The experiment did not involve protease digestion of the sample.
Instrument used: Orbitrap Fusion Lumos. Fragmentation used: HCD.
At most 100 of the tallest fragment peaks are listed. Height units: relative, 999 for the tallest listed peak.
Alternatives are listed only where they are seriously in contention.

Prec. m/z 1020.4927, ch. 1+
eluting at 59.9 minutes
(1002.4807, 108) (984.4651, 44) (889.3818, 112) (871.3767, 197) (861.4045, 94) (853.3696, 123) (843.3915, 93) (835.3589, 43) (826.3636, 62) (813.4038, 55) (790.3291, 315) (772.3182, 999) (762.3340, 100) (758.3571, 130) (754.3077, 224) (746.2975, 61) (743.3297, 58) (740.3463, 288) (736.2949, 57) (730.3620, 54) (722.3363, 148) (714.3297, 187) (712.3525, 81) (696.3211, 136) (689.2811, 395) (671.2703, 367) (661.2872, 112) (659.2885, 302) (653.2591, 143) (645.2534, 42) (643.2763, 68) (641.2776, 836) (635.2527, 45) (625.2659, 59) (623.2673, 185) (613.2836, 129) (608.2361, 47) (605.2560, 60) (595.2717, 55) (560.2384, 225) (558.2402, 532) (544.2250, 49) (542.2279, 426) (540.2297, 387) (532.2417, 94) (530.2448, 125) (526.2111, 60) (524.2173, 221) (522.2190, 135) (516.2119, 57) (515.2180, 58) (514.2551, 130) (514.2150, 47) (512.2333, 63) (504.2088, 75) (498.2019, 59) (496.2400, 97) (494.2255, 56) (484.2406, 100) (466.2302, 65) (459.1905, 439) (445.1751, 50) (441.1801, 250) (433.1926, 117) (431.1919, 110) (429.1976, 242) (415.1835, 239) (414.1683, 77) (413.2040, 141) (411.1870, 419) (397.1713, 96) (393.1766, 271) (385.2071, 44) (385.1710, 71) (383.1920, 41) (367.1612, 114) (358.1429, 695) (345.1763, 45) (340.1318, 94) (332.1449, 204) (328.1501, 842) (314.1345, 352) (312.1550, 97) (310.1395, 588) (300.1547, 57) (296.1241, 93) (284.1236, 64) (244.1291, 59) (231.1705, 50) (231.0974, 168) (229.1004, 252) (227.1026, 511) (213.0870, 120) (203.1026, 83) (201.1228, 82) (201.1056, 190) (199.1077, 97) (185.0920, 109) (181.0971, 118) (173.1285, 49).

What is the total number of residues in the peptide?
9 amino acid residues.

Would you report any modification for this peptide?
No modification to report.

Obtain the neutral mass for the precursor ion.
Multiplying (m/z − 1.00728) by 1 gives a neutral mass of 1019.485 Da.

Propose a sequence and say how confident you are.
  MPETTETVL | confident, 99%

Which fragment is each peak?
a(2) at 201.11, b(2) at 229.10, y(2) at 231.17, int. PET-H2O at 310.14, int. ETT-H2O at 314.13, int. PET at 328.15, int. ETT at 332.14, b(3) at 358.14, int. PETT at 429.20, int. TTET at 433.19, b(4)-H2O at 441.18, b(4) at 459.19, a(5) at 532.24, b(5)-H2O at 542.23, int. PETTE at 558.24, b(5) at 560.24, int. PETTET at 659.29, a(6) at 661.29, b(6)-H2O at 671.27, b(6) at 689.28, a(7) at 762.33, b(7)-H2O at 772.32, b(7) at 790.33, p-H2O at 1002.48

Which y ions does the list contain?
y2.